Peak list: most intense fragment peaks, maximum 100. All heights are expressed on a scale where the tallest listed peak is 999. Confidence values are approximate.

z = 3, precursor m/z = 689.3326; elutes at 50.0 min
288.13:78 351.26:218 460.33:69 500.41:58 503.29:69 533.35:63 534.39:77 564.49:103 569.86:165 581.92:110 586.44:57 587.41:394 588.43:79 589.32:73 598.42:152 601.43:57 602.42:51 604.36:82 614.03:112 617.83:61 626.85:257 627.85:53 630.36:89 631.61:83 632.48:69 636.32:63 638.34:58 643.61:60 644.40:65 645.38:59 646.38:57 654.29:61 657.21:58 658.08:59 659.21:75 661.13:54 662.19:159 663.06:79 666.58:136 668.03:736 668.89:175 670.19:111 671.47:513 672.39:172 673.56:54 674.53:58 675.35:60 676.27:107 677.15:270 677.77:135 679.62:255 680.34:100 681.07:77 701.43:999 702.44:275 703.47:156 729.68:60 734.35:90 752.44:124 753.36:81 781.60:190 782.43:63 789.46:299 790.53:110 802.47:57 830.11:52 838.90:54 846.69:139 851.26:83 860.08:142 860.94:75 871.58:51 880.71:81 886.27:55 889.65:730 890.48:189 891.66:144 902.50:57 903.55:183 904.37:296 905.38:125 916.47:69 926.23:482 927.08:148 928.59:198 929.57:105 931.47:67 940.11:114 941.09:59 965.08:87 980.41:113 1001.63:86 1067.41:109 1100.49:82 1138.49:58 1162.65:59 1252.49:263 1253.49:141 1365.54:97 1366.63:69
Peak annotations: 533.35 = y(4)+ | 604.36 = y(5)+ +A | 701.43 = y(6)+ +P | 351.26 = y(6)++ | 871.58 = y(8)+ +GI | 928.59 = y(9)+ +G | 500.41 = y(10)++ +A | 1162.65 = y(11)+ +Y | 581.92 = y(11)++ | 965.08 = y(17)++ | 676.27 = b(5)+ | 789.46 = b(6)+ +L | 904.37 = b(7)+ +D | 1067.41 = b(8)+ +Y | 534.39 = b(8)++ | 1138.49 = b(9)+ +A | 569.86 = b(9)++ | 598.42 = b(10)++ +G | 1252.49 = b(11)+ +G | 626.85 = b(11)++ | 1365.54 = b(12)+ +I | 631.61 = b(17)+++ | 586.44 = y(5)-H2O+ | 587.41 = y(5)-NH3+ | 630.36 = y(12)-H2O++ | 886.27 = b(7)-H2O+ | 588.43 = y(5)-NH3+ M+1 | 702.44 = y(6)+ M+1 | 790.53 = b(6)+ M+1 | 905.38 = b(7)+ M+1 | 929.57 = y(9)+ M+1 | 1253.49 = b(11)+ M+1 | 1366.63 = b(12)+ M+1
Peptide: HFM[Oxidation]EDLDYAGGIPAVMKR
Match confidence: very high
PTMs: oxidation on M3
Elemental formula: C91H140N24O27S2
Theoretical neutral mass: 2064.9761 Da
Cleavages seen: 12 of 17
Neutral mass: 2064.976 Da
Residues the ladder does not order: F2-D5, V15-K17

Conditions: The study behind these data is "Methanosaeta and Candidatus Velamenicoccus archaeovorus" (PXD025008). Conditions of this sample: run type: fraction series; organism: Methanosaeta and Candidatus Velamenicoccus archaeovorus (enrichment culture); material: cells; medium: methanogenic medium with limonene as carbon source; extract: 10 000 S pellet (10kS cells); fraction: gel slice 01. The protein sample was treated with trypsin for digestion. Instrument = LTQ Orbitrap Velos; fragmentation = CID. Fragments were measured at unit resolution, so match them within 0.5 m/z.